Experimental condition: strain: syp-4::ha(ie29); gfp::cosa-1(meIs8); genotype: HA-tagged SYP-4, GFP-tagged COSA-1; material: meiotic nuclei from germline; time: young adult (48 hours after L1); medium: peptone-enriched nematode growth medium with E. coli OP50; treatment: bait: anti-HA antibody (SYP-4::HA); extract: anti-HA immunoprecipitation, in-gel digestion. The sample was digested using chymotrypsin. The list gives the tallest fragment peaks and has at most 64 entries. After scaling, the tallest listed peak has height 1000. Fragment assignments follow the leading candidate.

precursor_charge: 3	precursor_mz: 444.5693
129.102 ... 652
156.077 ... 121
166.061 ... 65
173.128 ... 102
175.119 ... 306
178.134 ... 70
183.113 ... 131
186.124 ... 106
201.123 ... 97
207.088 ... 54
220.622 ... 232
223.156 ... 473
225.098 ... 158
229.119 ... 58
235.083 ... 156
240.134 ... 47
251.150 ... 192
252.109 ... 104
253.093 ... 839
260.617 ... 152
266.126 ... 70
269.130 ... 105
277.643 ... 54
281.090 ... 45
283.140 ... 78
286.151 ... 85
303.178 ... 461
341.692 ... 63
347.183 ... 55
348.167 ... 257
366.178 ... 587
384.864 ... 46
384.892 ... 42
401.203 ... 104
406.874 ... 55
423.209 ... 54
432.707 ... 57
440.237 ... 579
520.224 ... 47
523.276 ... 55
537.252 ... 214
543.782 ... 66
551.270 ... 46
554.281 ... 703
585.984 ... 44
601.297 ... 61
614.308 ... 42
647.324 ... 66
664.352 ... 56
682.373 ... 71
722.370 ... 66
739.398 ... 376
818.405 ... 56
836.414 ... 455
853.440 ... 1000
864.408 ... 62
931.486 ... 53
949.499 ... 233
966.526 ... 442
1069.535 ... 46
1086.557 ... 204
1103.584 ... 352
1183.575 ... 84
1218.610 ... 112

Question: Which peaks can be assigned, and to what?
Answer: 853.440: y7; 253.093: internal-DH; 554.281: y4; 366.178: b3; 440.237: y3; 223.156: internal-HI-CO; 303.178: y2; 836.414: y7-NH3; 966.526: y8; 739.398: y6; 1103.584: y9; 175.119: y1; 348.167: b3-H2O; 949.499: y8-NH3; 220.622: y3²⁺; 537.252: y4-NH3; 1086.557: y9-NH3; 251.150: internal-HI; 225.098: internal-DH-CO; 1218.610: y10; 186.124: internal-GK; 269.130: y4-NH3²⁺; 252.109: internal-NH; 201.123: a2; 286.151: y2-NH3; 682.373: y5; 266.126: internal-HQ; 722.370: y6-NH3; 543.782: y9-NH3²⁺; 341.692: y5²⁺; 601.297: y10-NH3²⁺; 229.119: b2; 406.874: y10³⁺; 277.643: y4²⁺; 423.209: y3-NH3; 240.134: b4²⁺

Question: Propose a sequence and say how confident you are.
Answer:
1) LDHINGKNHQR 99%